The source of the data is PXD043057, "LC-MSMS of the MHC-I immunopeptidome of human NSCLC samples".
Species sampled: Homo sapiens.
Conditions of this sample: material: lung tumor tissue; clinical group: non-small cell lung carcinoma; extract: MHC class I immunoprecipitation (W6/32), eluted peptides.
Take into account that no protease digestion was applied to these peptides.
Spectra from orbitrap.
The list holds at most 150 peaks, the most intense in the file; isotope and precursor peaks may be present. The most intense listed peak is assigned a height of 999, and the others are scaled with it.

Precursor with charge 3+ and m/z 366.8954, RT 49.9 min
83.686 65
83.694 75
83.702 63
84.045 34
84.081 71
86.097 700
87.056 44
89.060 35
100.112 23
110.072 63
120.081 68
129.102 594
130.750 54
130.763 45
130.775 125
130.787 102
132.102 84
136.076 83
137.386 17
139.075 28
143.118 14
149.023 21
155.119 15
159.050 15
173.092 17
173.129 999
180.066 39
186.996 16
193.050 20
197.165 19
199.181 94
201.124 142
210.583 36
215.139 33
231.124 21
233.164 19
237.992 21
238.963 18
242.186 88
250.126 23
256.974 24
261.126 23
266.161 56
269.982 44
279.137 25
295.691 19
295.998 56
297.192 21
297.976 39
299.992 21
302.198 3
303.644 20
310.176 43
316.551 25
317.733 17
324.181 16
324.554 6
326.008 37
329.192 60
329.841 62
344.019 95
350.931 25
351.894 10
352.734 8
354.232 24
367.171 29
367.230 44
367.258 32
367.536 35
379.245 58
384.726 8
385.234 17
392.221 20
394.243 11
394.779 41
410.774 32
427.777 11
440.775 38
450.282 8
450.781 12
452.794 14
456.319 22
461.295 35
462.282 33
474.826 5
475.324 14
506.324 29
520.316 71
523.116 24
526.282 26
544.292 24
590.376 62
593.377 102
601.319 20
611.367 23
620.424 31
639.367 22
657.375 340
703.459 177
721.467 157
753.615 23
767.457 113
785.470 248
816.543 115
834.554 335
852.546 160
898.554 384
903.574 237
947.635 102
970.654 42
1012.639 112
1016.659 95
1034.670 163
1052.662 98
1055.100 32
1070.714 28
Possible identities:
#1 SLIKHKIM(+15.99)L - high
Intensity explained: 51%
Cleavages seen: 8 of 8
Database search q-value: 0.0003
Source protein: V-type proton ATPase catalytic subunit A (ATP6V1A, P38606)
Species: Homo sapiens
Precursor neutral mass: 1097.664 Da
Order taken from the database: none
Assigned peaks: a2 at 173.129 | Imm-L/I at 86.097 | y7 at 898.554 | y5 at 657.375 | y7-CH4SO at 834.554 | y6 at 785.470 | b8-CH4SO at 903.574 | y6-CH4SO at 721.467 | b2 at 201.124 | y8-CH4SO at 947.635 | y5-CH4SO at 593.377 | y1 at 132.102 | Imm-K-NH3 at 84.081 | y4 at 520.316 | Imm-H at 110.072 | y5²⁺ at 329.192 | internal IKH at 379.245 | y2-CH4SO at 215.139 | b7²⁺ at 410.774 | y8²⁺ at 506.324 | internal HKIM(+15.99) at 526.282 | y2 at 279.137 | b6²⁺ at 354.232 | y2-H2O at 261.126 | y4-CH4SO at 456.319 | y5-CH4SO²⁺ at 297.192 | y3 at 392.221 | y6-NH3²⁺ at 384.726